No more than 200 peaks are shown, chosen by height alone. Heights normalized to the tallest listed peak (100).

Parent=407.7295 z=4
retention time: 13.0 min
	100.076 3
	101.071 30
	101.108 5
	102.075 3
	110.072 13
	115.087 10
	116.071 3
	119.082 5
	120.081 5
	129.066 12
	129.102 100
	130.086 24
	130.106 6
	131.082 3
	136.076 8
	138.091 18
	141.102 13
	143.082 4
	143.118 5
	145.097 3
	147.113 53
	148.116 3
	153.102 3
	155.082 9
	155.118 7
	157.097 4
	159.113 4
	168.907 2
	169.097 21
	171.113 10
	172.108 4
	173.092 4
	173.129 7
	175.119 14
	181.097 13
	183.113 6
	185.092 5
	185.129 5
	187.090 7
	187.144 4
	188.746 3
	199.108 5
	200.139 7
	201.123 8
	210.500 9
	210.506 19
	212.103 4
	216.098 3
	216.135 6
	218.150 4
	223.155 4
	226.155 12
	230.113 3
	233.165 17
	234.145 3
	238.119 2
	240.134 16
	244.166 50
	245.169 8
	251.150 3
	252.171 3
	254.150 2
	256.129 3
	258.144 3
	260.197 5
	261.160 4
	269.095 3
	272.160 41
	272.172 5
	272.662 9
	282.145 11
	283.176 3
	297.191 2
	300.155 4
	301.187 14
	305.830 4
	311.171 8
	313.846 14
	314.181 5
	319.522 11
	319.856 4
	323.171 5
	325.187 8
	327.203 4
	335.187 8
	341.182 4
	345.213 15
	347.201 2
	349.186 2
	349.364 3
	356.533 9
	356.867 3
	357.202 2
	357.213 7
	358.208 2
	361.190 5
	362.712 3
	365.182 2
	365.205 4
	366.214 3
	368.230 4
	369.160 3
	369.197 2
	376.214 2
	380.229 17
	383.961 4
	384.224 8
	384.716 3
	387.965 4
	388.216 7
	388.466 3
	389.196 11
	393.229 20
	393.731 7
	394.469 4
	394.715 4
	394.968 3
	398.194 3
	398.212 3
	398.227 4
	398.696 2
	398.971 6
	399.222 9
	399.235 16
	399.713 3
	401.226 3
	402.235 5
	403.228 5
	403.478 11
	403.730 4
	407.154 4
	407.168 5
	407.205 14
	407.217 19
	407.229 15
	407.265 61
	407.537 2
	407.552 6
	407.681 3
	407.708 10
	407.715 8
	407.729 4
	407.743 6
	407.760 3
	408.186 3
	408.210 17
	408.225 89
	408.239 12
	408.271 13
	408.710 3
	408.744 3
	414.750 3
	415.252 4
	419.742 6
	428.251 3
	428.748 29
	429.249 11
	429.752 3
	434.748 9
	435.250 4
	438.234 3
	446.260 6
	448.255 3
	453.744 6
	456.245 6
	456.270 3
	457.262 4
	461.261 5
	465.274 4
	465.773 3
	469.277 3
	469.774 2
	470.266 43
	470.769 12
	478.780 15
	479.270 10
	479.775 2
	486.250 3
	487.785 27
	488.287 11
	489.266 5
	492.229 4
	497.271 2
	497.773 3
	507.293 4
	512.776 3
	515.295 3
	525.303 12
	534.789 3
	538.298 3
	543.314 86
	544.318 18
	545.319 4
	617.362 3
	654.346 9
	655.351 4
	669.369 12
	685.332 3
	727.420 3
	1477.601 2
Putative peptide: KATTSKPAATQPTTPK (99%)
Modifications: none | Theoretical neutral mass: 1626.8941 Da | Explained intensity: 43% | Cleavages seen: 13 of 15 | Order taken from the database: K1-A2, P7-A8
Peak annotations: 129.10 y1-18; 543.31 y5; 147.11 y1; 244.17 y2; 470.27 b10-18^2+; 272.16 y5^2+; 101.07 imm(Q); 428.75 b9^2+; 130.09 y1-17; 393.23 b8^2+; 544.32 y5 isotope; 240.13 int PAA; 345.21 y3; 301.19 b3; 226.16 y2-18; 470.77 b10-18^2+ isotope; 525.30 y5-18; 282.15 int PTT-18; 403.48 prec-17^4+; 429.25 b9^2+ isotope; 479.27 b10^2+; 272.66 y5^2+ isotope; 654.35 y6-17; 245.17 y2 isotope; 384.22 b4-18; 393.73 b8^2+ isotope; 200.14 b2; 419.74 b9-18^2+; 446.26 y4; 130.11 y1-18 isotope; 183.11 b2-17; 402.24 b4; 101.11 a1; 403.23 prec-18^4+; 489.27 b5; 545.32 y5 2nd isotope; 403.73 prec-17^4+ isotope; 407.73 prec^4+; 655.35 y6-17 isotope; 300.16 int PTT; 341.18 int PAAT; 327.20 y3-18; 368.23 int KPAA; 384.72 b8-17^2+; 283.18 b3-18; 617.36 b6; 148.12 y1 isotope; 428.25 y4-18; 102.08 imm(Q) isotope; 534.79 b11-17^2+; 429.75 b9^2+ 2nd isotope; 479.78 b10^2+ isotope; 297.19 int KPA; 497.27 y10-18^2+

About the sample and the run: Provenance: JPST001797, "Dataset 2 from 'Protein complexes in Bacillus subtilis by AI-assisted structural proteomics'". The sample is from Bacillus subtilis subsp. subtilis str. 168. Sample details: strain: 168; material: cell debris (insoluble fraction); treatment: in-cell crosslinking with DSSO; fraction: SCX 14. Enzyme used for proteolysis: trypsin. The instrument was Q Exactive HF.